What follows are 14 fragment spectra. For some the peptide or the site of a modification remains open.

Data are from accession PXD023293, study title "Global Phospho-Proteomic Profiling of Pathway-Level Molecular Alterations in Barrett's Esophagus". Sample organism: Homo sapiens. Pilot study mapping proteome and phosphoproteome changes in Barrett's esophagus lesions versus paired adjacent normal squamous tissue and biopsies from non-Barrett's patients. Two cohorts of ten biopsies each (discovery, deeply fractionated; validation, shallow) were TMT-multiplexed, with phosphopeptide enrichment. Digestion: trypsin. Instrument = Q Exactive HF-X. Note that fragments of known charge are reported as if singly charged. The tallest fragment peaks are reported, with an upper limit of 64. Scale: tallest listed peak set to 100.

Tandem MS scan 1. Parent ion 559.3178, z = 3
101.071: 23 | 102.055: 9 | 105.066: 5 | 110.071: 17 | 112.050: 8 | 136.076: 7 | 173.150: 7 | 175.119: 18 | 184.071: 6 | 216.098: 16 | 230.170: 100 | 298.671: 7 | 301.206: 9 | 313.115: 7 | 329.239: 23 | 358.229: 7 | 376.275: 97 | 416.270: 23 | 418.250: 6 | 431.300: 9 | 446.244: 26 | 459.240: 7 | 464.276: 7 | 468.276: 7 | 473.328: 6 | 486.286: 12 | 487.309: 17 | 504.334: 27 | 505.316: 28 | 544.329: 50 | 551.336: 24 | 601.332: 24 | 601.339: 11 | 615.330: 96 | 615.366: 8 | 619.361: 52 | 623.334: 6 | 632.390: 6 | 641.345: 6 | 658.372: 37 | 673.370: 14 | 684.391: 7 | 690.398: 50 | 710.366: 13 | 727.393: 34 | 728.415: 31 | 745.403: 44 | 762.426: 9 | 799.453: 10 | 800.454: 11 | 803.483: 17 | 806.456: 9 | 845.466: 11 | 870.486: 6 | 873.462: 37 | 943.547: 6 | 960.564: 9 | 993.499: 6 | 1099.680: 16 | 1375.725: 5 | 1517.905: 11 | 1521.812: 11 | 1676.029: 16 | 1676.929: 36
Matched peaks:
y1 376.275
y2 504.334
y3 632.390
y5 806.456
b2 358.229
b3 486.286
b4 615.330
b5 728.415
b6 799.453
b7 870.486
y2-NH3 487.309
y3-NH3 615.366
b3-H2O 468.276
Imm-Q 101.071
Imm-E 102.055
tag ion 230.170
Suggested sequence: [TMT6plex]-GAQELAASSQQK[TMT6plex], very high, 99%
Monoisotopic mass: 1674.9306 Da
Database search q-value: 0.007
Source protein: Calcium-binding and coiled-coil domain-containing protein 1 (CALCOCO1, Q9P1Z2)
Measured neutral mass: 1674.932 Da
Order not shown by the fragments: G1-A2
Probable second peptide in the scan: [TMT6plex]-VSQNSQLANEK[TMT6plex], 3+, precursor 559.32. Ions: b2 416.270, y2 505.316, b3 544.329, y3 619.361, b4 658.372, y4 690.398, b5 745.403, y5 803.483, b6 873.462

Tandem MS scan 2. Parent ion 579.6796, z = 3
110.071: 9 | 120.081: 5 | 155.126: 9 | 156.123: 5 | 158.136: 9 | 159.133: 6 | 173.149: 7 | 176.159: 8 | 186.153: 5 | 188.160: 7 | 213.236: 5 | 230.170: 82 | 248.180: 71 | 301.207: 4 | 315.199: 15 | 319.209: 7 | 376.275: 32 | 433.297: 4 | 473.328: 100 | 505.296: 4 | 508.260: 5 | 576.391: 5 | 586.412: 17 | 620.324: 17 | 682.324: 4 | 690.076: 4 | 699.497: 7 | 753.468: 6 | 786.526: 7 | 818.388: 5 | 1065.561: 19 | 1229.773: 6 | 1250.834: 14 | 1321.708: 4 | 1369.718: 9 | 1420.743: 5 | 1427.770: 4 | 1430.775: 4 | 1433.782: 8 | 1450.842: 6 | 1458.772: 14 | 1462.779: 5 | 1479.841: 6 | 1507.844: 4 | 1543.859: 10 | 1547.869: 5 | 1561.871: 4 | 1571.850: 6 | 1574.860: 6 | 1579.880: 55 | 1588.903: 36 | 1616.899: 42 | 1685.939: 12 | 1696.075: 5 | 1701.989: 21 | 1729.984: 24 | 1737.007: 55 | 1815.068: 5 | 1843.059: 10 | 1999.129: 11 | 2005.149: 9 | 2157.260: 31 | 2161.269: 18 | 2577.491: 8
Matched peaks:
y1 376.275
y3 576.391
y5 786.526
y9 1229.773
b2 508.260
b4 682.324
tag ion 230.170
Suggested sequence: [TMT6plex]-YDSSLRPLSIK[TMT6plex], low, 40%
Measured neutral mass: 1736.017 Da

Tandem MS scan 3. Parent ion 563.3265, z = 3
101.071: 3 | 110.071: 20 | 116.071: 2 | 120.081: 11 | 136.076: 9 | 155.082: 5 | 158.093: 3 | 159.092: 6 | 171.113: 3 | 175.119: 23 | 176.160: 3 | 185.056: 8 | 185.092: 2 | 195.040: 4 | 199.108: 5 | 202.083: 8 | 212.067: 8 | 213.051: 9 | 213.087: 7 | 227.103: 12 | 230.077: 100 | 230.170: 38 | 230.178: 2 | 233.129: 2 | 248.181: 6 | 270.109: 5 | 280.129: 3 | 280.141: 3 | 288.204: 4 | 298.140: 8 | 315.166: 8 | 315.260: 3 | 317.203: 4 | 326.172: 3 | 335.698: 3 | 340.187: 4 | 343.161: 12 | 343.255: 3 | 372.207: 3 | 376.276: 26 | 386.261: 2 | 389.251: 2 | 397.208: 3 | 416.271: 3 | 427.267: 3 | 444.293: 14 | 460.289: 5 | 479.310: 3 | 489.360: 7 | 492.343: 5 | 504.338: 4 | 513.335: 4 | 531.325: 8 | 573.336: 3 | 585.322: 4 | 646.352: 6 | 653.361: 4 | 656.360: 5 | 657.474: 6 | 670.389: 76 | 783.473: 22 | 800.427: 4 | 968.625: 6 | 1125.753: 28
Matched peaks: no ion series assigned
Suggested sequence: no confident match
Measured neutral mass: 1686.958 Da

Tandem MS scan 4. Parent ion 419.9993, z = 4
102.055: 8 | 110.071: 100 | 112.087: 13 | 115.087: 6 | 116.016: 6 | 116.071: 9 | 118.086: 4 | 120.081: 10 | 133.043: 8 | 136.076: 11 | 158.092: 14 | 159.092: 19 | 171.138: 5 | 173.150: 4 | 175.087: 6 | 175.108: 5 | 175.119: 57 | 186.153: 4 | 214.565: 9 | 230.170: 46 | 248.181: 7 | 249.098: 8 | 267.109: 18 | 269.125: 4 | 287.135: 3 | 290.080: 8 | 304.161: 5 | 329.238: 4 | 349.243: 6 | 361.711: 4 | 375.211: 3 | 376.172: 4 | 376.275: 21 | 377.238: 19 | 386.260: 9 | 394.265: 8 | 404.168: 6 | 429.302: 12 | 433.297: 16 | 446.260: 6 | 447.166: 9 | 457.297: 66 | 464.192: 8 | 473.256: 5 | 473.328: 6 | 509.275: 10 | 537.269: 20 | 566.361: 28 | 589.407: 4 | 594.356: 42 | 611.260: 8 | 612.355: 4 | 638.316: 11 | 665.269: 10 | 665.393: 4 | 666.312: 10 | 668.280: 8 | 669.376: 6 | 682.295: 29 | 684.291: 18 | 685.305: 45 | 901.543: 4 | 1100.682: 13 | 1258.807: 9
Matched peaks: no ion series assigned
Suggested sequence: unassigned
Measured neutral mass: 1675.968 Da

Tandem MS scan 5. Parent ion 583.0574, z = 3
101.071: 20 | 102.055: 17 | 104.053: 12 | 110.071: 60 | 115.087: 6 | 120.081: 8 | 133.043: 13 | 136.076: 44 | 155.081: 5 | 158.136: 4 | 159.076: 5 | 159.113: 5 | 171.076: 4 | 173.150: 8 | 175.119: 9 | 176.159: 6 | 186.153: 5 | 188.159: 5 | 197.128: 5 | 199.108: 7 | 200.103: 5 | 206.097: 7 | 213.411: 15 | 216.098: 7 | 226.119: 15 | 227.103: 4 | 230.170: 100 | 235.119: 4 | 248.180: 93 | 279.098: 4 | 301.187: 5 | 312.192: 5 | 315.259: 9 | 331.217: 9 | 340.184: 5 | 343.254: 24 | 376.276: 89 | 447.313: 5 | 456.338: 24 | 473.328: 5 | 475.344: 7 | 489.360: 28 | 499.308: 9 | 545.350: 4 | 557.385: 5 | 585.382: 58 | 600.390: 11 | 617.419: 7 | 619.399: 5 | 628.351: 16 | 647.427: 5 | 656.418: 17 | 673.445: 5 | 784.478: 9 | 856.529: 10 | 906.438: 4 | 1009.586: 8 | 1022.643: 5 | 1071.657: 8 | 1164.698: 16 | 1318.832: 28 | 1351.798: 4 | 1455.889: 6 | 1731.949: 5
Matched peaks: no ion series assigned
Suggested sequence: no confident match
Measured neutral mass: 1746.150 Da

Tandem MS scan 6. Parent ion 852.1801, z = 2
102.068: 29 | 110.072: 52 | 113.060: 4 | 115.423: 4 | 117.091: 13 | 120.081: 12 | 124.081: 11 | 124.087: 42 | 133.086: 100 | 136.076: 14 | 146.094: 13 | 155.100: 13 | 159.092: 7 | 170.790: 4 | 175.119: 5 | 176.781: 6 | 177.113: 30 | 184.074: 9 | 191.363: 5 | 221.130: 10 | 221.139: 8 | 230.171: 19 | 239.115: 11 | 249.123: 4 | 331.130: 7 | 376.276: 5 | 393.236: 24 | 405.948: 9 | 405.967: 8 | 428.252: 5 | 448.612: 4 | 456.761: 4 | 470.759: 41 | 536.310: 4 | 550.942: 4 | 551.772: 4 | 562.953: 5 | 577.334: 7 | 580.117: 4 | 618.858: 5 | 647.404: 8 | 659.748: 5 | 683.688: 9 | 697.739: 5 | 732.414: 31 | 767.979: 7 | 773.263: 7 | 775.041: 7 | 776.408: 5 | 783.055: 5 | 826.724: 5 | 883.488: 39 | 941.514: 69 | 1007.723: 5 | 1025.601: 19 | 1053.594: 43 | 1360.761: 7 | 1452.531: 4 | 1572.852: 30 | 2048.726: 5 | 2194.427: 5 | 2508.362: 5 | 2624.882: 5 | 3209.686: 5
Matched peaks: no ion series assigned
Suggested sequence: unassigned
Measured neutral mass: 1702.346 Da

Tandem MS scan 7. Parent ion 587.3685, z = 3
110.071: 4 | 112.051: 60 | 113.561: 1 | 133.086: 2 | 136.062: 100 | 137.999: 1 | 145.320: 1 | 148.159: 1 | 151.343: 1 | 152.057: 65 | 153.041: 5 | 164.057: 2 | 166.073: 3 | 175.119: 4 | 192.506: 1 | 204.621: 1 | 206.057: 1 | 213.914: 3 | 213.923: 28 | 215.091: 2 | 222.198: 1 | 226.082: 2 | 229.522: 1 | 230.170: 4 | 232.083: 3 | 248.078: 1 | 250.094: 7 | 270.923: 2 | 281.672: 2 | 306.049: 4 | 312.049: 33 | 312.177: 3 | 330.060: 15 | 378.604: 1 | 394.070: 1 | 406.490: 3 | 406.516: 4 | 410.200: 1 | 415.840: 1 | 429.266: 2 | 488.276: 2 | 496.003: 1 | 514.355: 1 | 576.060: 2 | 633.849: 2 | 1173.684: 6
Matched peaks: no ion series assigned
Suggested sequence: unknown
Measured neutral mass: 1759.084 Da

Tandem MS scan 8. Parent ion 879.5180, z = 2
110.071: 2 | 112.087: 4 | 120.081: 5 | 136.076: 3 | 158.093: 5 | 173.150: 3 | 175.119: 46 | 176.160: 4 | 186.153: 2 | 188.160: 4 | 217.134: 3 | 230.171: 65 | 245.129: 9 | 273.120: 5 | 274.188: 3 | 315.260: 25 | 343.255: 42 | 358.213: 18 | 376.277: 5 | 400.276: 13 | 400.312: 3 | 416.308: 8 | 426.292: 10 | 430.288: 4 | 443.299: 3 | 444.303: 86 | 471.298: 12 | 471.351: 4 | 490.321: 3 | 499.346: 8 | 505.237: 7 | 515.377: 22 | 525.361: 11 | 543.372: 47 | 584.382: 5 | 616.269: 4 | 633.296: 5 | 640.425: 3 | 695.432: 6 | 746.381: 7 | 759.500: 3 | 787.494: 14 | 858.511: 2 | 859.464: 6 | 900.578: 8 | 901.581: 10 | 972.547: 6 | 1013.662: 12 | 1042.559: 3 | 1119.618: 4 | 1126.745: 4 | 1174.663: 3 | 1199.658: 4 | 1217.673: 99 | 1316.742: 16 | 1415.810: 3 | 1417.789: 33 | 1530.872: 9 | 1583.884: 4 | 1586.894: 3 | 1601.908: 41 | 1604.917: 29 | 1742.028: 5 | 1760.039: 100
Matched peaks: no ion series assigned
Suggested sequence: unknown
Measured neutral mass: 1757.021 Da

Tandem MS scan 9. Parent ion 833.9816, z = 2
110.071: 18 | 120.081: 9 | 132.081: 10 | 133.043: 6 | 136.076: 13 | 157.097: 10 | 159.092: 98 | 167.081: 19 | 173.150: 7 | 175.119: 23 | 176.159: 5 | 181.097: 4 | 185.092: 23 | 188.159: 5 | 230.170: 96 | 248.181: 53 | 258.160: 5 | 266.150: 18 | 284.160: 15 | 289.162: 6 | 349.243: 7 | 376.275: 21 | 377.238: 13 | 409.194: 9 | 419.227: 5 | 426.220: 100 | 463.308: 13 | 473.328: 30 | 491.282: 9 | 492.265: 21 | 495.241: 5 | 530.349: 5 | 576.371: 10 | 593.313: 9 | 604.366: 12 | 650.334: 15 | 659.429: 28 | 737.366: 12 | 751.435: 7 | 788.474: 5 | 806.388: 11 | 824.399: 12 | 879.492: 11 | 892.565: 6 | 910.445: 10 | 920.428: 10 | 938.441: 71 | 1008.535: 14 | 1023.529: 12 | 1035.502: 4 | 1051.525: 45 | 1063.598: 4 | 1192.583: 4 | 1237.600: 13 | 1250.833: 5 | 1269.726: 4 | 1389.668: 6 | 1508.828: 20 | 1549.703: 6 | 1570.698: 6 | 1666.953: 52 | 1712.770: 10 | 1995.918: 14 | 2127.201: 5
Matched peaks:
y1 376.275
y2 463.308
y4 659.429
y5 788.474
y7 1063.598
b1 377.238
b3 491.282
b4 604.366
b5 751.435
b6 879.492
b7 1008.535
a1 349.243
a4 576.371
precursor 1666.953
Imm-F 120.081
tag ion 230.170
Suggested sequence: [TMT6plex]-FGGIFQEPVSK[TMT6plex], high, 90%
Monoisotopic mass: 1665.9496 Da
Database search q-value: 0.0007
Source protein: Very large A-kinase anchor protein (CRYBG3, Q68DQ2)
Measured neutral mass: 1665.949 Da
Order not shown by the fragments: P8-V9

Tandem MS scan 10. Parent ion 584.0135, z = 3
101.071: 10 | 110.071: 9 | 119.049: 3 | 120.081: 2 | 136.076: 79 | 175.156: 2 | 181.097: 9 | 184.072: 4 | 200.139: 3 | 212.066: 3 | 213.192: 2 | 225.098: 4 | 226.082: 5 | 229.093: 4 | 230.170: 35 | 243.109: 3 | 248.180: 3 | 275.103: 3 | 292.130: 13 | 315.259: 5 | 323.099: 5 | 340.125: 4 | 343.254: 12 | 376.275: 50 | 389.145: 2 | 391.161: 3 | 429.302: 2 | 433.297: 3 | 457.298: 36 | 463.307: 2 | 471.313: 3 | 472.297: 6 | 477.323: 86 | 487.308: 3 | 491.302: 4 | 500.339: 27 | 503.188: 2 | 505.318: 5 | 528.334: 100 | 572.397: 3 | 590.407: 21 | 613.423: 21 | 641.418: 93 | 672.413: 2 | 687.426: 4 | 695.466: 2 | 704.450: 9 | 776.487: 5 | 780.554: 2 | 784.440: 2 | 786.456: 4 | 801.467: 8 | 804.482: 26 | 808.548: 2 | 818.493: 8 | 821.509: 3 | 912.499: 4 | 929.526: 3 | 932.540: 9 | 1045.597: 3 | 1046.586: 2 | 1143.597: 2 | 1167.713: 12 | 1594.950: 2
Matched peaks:
y1 376.275
y2 477.323
y3 590.407
y4 704.450
y5 818.493
b1 343.254
b2 457.298
b3 528.334
b4 641.418
b5 804.482
b6 932.540
b7 1046.586
y3-H2O 572.397
y4-NH3 687.426
y5-NH3 801.467
y6-NH3 929.526
b8-NH3 1143.597
a1 315.259
a2 429.302
a3 500.339
a4 613.423
a5 776.487
int. NN 229.093
int. QN 243.109
int. YQ 292.130
Imm-Q 101.071
Imm-Y 136.076
tag ion 230.170
Suggested sequence: [TMT6plex]-LNAIYQNNLTK[TMT6plex], very high, 99%
Monoisotopic mass: 1749.0191 Da
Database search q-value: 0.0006
Source protein: Glutathione reductase, mitochondrial (GSR, P00390)
Measured neutral mass: 1749.019 Da
Order not shown by the fragments: none

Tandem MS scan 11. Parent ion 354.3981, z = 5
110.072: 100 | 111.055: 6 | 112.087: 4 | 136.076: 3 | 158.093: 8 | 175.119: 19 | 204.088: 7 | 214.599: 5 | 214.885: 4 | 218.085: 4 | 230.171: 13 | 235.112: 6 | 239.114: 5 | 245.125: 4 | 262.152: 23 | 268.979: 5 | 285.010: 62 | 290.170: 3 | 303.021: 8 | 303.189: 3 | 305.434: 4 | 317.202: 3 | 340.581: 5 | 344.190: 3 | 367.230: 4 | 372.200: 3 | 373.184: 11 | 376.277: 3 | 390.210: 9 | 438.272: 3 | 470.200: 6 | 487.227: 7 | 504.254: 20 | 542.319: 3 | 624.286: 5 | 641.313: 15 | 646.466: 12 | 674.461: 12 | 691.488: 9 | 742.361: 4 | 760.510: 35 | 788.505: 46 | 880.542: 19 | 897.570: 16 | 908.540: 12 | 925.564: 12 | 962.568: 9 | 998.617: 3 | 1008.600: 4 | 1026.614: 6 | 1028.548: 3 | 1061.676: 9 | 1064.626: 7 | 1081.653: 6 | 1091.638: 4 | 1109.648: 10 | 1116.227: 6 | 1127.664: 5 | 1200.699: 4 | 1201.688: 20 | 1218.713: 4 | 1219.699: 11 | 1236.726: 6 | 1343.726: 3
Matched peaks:
y1 175.119
y2 262.152
y3 390.210
y4 504.254
y5 641.313
y6 742.361
b1 317.202
b2 674.461
b3 788.505
b4 925.564
b5 1026.614
b6 1127.664
y1-NH3 158.093
y2-NH3 245.125
y3-H2O 372.200
y3-NH3 373.184
y4-NH3 487.227
y5-NH3 624.286
b4-NH3 908.540
b5-H2O 1008.600
b6-H2O 1109.648
a2 646.466
a3 760.510
a4 897.570
a5 998.617
int. HT 239.114
Imm-H 110.072
Imm-R-NH3 112.087
tag ion 230.171
Suggested sequence: [TMT6plex]-SK[TMT6plex]NHTTHNQSR, very high, 99%
Monoisotopic mass: 1766.9542 Da
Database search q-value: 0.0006
Source protein: Large ribosomal subunit protein eL29 (RPL29, P47914)
Measured neutral mass: 1766.954 Da
Order not shown by the fragments: none

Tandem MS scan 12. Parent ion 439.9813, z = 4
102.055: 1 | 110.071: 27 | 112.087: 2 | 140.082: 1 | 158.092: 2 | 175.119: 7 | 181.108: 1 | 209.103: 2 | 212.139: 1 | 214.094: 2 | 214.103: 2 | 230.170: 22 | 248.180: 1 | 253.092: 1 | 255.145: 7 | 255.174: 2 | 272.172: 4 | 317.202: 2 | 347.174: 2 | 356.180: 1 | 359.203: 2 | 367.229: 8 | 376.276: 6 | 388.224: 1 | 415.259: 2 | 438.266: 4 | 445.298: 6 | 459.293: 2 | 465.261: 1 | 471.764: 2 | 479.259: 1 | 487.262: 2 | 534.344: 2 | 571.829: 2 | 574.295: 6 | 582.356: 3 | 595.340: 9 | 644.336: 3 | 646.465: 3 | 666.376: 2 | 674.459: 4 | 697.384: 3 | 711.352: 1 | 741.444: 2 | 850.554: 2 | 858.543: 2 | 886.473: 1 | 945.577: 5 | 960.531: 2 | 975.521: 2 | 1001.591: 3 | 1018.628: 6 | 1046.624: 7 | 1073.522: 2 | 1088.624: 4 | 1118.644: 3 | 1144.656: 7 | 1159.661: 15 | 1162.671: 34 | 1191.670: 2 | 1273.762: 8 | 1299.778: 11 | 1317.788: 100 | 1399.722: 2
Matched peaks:
y1 175.119
y2 272.172
y3 359.203
y4 487.262
y5 574.295
y6 711.352
y6(2+) 356.180
b1 367.229
b3 595.340
b4 666.376
b7 975.521
y1-NH3 158.092
y2-NH3 255.145
y6-H2O(2+) 347.174
y10-H2O 1073.522
b6-H2O 886.473
b7-H2O(2+) 479.259
Imm-H 110.071
Imm-R-NH3 112.087
tag ion 230.170
Suggested sequence: [TMT6plex]-HLDAHTAAHSQSPR, very high, 99%
Monoisotopic mass: 1755.8968 Da
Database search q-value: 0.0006
Source protein: Isoform 8 of SUN domain-containing protein 1 (SUN1, O94901-9)
Measured neutral mass: 1755.896 Da
Order not shown by the fragments: L2-D3, H5-A7

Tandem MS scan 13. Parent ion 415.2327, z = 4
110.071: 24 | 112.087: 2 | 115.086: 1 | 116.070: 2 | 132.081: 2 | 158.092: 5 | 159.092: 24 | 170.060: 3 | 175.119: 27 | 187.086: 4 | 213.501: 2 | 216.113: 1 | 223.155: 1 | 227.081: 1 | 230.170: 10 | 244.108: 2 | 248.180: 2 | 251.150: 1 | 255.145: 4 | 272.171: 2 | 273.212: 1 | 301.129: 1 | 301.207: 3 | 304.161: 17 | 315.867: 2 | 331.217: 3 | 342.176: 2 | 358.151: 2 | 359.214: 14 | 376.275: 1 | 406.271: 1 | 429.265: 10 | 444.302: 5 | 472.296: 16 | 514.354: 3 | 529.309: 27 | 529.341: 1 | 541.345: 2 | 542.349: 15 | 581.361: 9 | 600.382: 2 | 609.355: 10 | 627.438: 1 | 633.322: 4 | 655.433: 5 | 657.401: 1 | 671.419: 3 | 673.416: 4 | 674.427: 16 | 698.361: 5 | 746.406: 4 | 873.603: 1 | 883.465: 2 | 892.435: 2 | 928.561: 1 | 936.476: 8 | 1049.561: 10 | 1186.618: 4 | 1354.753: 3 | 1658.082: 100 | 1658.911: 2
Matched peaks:
y1 175.119
y2 304.161
y5 936.476
y6 1049.561
y7 1186.618
b1 359.214
b2 472.296
b3 609.355
b7 1354.753
y1-NH3 158.092
a1 331.217
a2 444.302
a3 581.361
int. C[Carbamidomethyl]K[TMT6plex]D 633.322
int. LC[Carbamidomethyl]K[TMT6plex]D 746.406
Imm-H 110.071
Imm-R-NH3 112.087
tag ion 230.170
Suggested sequence: [TMT6plex]-EIHLC[Carbamidomethyl]K[TMT6plex]DER, very high, 99%
Monoisotopic mass: 1656.9023 Da
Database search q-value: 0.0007
Source protein: Syntenin-2 (SDCBP2, Q9H190)
Measured neutral mass: 1656.902 Da
Order not shown by the fragments: C5-D7

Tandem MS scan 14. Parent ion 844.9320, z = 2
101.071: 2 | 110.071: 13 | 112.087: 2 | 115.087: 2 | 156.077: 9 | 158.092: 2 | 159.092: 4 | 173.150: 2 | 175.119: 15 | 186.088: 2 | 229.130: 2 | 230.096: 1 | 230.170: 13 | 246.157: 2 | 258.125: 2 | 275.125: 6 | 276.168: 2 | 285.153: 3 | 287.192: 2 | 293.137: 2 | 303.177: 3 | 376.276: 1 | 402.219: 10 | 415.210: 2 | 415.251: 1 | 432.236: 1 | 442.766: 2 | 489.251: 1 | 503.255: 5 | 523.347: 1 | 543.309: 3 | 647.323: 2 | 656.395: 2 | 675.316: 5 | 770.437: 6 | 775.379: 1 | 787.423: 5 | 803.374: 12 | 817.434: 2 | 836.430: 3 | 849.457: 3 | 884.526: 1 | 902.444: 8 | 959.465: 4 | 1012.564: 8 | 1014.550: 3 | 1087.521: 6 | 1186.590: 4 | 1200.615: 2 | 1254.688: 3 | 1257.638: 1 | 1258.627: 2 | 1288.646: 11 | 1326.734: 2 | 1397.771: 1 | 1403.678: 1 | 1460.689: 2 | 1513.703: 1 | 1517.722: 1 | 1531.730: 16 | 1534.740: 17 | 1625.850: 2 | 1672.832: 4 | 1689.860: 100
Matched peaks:
y1 175.119
y2 246.157
y3 432.236
y7 787.423
y9 1014.550
y11 1200.615
b1 287.192
b2 402.219
b3 489.251
b5 675.316
b6 803.374
b7 902.444
b8 959.465
b9 1087.521
b10 1186.590
b11 1257.638
y1-NH3 158.092
y2-NH3 229.130
y3-NH3 415.210
a5 647.323
a6 775.379
Imm-Q 101.071
Imm-R-NH3 112.087
Imm-W 159.092
tag ion 230.170
Suggested sequence: [TMT6plex]-GDSGEQVGQVAWAR, very high, 99%
Monoisotopic mass: 1687.8481 Da
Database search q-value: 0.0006
Source protein: Nectin-4 (NECTIN4, Q96NY8)
Measured neutral mass: 1687.849 Da
Order not shown by the fragments: G4-E5